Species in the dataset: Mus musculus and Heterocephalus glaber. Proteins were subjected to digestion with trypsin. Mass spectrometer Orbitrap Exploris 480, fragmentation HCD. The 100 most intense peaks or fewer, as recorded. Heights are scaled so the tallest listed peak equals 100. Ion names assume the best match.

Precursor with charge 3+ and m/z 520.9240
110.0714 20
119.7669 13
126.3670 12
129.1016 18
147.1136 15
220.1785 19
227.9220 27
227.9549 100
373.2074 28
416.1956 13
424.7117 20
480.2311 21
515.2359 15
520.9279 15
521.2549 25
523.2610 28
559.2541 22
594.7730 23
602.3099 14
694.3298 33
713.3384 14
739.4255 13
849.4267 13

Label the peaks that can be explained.
147.1136 y1, 373.2074 y3, 602.3099 y6, 523.2610 b5, 694.3298 b7, 416.1956 b8++, 480.2311 b9++, 559.2541 b11++, 594.7730 b12++, 129.1016 y1-H2O, 713.3384 y7-NH3, 849.4267 y8-H2O, 515.2359 b10-NH3++, 110.0714 imm H

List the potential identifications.
RGPPDGNHQSAAPEK (99%)

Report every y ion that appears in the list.
y1, y3 and y6.